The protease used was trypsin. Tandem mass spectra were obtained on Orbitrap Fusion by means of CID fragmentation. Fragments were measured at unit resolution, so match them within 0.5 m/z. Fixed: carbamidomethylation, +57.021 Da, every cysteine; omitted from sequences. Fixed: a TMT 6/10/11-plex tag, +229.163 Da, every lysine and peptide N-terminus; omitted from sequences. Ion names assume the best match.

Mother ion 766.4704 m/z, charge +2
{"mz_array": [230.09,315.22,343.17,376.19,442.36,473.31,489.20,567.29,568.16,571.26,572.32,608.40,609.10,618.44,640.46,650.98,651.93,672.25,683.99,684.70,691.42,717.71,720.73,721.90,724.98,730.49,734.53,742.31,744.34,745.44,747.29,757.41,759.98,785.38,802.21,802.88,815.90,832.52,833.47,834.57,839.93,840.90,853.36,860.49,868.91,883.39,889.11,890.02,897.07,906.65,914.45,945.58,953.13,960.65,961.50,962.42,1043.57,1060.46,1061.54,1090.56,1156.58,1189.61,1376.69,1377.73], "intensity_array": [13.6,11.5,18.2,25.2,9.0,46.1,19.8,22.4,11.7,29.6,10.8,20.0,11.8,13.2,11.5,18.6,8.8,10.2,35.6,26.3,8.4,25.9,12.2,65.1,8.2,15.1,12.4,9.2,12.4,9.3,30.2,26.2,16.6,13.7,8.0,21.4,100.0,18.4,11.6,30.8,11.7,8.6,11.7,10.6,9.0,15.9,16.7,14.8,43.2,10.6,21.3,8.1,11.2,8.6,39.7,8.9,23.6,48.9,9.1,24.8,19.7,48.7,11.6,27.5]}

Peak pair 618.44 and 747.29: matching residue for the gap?
The gap amounts to 128.85; the matching residue is glutamate (E) at residue mass 129.04.

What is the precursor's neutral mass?
With 1.00728 as the proton mass, (m/z − 1.00728) × 2 = 1530.926 Da.

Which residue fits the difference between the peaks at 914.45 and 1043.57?
gap=129.12; residue=glutamate (E); residue mass=129.04

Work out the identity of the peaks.
315.22  a1
343.17  b1
376.19  y1
442.36  b2
489.20  y2
571.26  b3
572.32  b3 M+1
618.44  y3
672.25  b4
747.29  y4
785.38  b5
860.49  y5
914.45  b6
961.50  y6
962.42  y6 M+1
1043.57  b7
1090.56  y7
1156.58  b8
1189.61  y8

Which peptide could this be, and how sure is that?
1. IVETIEELK: 99%

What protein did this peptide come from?
Zinc finger MYM-type protein 3 (ZMYM3, Q14202), residues 912 to 920.

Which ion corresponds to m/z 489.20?
At m/z 489.20: y2, corresponding to the last 2 residues (LK), charge 1+.

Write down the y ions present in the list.
y1, y2, y3, y4, y5, y6, y7 and y8.